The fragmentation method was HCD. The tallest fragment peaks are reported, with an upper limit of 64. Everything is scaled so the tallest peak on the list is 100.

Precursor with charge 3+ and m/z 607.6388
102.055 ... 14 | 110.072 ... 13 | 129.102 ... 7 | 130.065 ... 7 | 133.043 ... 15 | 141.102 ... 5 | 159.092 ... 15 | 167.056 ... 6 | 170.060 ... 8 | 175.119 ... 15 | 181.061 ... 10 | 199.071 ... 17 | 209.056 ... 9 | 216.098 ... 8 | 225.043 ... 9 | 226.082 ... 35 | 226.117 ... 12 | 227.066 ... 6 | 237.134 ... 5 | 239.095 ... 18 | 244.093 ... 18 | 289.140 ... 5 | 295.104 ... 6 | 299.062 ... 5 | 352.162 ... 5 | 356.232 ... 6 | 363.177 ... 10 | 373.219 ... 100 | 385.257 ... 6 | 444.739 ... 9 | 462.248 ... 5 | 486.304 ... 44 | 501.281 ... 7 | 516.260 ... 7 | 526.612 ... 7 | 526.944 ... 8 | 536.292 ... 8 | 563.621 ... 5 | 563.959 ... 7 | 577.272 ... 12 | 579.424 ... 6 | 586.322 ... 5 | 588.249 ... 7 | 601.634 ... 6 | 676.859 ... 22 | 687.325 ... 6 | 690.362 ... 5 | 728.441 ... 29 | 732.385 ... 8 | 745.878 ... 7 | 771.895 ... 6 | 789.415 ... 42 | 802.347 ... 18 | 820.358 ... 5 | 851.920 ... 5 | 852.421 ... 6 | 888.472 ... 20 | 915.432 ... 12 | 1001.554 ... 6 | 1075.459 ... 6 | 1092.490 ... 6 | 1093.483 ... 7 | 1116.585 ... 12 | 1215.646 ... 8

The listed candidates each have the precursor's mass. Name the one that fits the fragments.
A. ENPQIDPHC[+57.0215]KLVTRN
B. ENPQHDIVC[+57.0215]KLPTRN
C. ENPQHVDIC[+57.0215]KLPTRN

Candidate C. How many b and y ions does each candidate match? 3 for A, 8 for B and 12 for C.

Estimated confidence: very strong, 99%
Fragment ions: 728.441: y6 | 888.472: y7 | 444.739: y7++ | 1001.554: y8 | 501.281: y8++ | 1116.585: y9 | 1215.646: y10 | 676.859: y11++ | 789.415: y13++ | 526.612: y13+++ | 244.093: b2 | 820.358: b7 | 1093.483: b9 | 226.082: b2-H2O | 227.066: b2-NH3 | 588.249: b5-H2O | 687.325: b6-H2O | 802.347: b7-H2O | 915.432: b8-H2O | 1075.459: b9-H2O | 102.055: a1 | 216.098: a2 | 601.634: precursor-H2O+++ | 226.117: internal PQ | 237.134: internal HV | 352.162: internal HVD | 363.177: internal PQH | 462.248: internal PQHV | 577.272: internal PQHVD | 110.072: immonium H | 133.043: immonium C(cam) | 526.944: y13+++ M+1